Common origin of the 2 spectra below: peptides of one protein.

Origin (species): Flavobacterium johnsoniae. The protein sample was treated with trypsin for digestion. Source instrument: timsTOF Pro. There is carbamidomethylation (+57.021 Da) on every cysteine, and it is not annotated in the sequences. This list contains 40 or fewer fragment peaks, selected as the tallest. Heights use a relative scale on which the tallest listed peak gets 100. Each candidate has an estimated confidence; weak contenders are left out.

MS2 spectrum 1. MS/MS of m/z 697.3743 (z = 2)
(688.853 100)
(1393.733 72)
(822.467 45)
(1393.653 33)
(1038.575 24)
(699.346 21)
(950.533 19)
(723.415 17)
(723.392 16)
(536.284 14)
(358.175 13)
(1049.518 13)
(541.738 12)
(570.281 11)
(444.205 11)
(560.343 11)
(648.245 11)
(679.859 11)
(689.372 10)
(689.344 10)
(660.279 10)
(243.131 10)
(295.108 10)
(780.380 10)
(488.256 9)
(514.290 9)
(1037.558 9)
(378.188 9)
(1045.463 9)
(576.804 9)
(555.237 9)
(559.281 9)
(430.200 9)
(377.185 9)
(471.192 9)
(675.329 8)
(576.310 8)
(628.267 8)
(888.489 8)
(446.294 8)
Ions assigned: y4 446.29 | y5 +N 560.34 | y6 +Y 723.42 | y7 +V 822.47 | y8 +Q 950.53 | y9 +S 1037.56 | y10^2+ +N 576.31 | b2 +LE 243.13 | b4 +NS 444.21 | b5-NH3 555.24 | prec-NH3^2+ 688.85 | prec 1393.73
Leading candidate: LENSQVYNVVTK
Probability: 0.99

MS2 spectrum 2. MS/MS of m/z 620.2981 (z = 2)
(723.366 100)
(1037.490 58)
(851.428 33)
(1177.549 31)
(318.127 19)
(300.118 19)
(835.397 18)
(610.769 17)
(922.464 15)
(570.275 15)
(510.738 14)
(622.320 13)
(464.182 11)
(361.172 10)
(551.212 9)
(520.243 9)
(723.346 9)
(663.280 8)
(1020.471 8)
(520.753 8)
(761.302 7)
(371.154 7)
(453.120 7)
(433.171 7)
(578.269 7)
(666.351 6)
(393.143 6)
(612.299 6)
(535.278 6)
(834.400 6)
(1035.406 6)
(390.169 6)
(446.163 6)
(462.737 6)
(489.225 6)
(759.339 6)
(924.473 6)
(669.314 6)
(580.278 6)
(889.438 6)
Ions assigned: y5 666.35 | y6 +G 723.37 | y7 +Q 851.43 | y8 +A 922.46 | y9 +D 1037.49 | b3 +TTD 318.13 | y4-NH3 535.28 | y7-NH3 834.40 | y9-NH3 1020.47 | y9-NH3^2+ 510.74 | b3-H2O 300.12 | b4-H2O 371.15 | NYEI internal 520.24
Leading candidate: TTDAQGNYEIK
Probability: 0.99

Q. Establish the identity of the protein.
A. Iron complex outermembrane recepter protein (SAMN05444388_11291, A0A1M5TY00).

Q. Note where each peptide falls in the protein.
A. TTDAQGNYEIK (56-66), LENSQVYNVVTK (138-149).

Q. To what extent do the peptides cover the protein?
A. 23 of 795 residues; coverage 3%.